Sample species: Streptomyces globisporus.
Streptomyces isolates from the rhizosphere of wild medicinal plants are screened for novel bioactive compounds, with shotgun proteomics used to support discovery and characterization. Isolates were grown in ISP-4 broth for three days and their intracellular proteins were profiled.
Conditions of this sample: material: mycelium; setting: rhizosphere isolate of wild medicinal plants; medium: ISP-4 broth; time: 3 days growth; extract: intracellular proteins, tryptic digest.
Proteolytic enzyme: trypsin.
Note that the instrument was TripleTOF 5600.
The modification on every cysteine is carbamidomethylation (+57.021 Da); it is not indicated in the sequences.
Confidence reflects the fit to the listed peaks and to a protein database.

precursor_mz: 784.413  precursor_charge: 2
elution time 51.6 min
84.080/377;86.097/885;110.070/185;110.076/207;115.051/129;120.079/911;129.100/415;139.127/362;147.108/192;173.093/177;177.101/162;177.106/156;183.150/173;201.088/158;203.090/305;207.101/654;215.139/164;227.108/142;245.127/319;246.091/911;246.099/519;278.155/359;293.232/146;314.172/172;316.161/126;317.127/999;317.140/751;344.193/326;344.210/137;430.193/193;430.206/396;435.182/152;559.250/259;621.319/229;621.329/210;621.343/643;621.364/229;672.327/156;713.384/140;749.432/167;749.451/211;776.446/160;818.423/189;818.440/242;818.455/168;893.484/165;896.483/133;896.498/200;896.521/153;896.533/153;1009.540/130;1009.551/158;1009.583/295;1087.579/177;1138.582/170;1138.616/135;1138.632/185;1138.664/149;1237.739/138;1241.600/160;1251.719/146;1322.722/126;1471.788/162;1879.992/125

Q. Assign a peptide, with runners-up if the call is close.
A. (carb)-AMALELFKPFVMK (0.90)

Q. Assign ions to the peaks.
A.
84.080,immonium K-NH3
86.097,immonium L/I
115.051,b(1)+
120.079,immonium F
246.091,b(2)+
278.155,y(2)+
314.172,int(ALE)
317.127,b(3)+
344.193,int(PFV)
430.206,b(4)+
559.250,b(5)+
621.343,y(5)+
672.327,b(6)+
749.432,y(6)+
896.498,y(7)+
1009.583,y(8)+
1138.632,y(9)+
1251.719,y(10)+

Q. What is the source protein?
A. DNA-directed RNA polymerase subunit beta' (rpoC, A0A423V2V0), residues 446 to 458.

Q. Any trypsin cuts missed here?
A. Count: 0.

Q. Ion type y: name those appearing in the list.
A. y2, y5, y6, y7, y8, y9 and y10.